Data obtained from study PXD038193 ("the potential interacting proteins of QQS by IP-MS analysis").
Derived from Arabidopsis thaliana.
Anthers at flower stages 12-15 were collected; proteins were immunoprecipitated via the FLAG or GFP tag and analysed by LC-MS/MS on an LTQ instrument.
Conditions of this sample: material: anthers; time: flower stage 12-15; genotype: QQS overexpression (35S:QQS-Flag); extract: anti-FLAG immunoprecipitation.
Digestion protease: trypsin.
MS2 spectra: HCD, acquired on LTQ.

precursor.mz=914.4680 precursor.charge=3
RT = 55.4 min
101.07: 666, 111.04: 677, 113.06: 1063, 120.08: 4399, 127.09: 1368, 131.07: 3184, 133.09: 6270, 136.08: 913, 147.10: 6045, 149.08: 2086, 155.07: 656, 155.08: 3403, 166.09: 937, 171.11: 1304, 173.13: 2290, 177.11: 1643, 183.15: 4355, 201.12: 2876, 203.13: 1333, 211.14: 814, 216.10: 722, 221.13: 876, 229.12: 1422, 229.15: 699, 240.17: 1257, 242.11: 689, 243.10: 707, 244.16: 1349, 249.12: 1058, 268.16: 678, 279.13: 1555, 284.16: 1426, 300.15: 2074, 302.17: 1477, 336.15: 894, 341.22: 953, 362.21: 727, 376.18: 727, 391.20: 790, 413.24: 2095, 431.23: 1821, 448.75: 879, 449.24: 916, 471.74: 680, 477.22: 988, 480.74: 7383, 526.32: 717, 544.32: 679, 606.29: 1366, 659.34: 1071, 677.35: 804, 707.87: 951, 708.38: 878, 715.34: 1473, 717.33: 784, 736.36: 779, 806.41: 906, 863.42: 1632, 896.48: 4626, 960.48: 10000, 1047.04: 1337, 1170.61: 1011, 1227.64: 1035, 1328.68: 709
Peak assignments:
immonium Q: 101.07
immonium F: 120.08
a2: 173.13
b2: 201.12
internal-PGS: 242.11
y2: 244.16
internal-GPI: 268.16
b3-H2O: 284.16
b3: 302.17
internal-LTF: 362.21
internal-FLD: 376.18
y3: 391.20
b4-H2O: 431.23
y9-CH4SO²⁺: 448.75
b4: 449.24
y9-H2O²⁺: 471.74
y9²⁺: 480.74
b5-H2O: 544.32
y5: 606.29
b6-H2O: 659.34
b6: 677.35
y7: 806.41
y8: 863.42
y9-CH4SO: 896.48
y9: 960.48
y11: 1170.61
y12: 1227.64
y13: 1328.68
Peptide call: SLTFLDLSFNQFTGPIPGSLSQM[+15.9949]PK
Confidence: almost certain, 99%
Other contenders: none close
Formula: C125H193N29O38S
Monoisotopic mass: 2740.3782 Da
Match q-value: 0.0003
Precursor neutral mass: 2740.382 Da
Order not shown by the fragments: S1-L2, L5-D6, L7-F12, P15-I16, S19-L20, S21-Q22, P24-K25